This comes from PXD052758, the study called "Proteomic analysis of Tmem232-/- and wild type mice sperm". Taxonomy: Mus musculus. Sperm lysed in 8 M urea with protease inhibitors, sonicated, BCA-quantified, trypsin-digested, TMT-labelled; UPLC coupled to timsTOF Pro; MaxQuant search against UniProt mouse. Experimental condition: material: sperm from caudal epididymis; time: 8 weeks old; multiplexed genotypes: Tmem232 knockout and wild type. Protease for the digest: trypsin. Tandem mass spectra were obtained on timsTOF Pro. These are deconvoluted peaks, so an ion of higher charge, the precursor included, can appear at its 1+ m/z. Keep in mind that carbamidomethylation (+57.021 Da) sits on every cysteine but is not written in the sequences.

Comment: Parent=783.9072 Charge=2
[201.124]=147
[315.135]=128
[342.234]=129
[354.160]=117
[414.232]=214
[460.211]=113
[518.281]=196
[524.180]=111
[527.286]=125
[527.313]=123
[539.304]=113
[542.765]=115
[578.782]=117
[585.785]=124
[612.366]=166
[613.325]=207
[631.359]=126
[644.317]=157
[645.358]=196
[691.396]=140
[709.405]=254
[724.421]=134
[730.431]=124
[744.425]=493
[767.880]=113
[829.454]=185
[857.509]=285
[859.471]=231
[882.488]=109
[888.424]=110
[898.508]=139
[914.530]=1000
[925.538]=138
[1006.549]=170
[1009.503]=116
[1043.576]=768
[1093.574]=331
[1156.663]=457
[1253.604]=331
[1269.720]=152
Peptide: TVLCSFEVLEELK
Confidence: firm
Modified residues: only the fixed ones | Calculated monoisotopic mass: 1565.8011 Da | Error: -0.8 ppm | Intensity explained: 19% | Bond coverage: 8 of 12 | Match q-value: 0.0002 | Protein: Cathepsin F (Ctsf, Q9R013) | Location: 105-117 | Protein's organism: Mus musculus
Fragment assignments: 518.281 y4, 631.359 y5 +L, 730.431 y6 +V, 859.471 y7 +E, 1006.549 y8 +F, 1093.574 y9 +S, 1253.604 y10 +C, 201.124 b2 +TV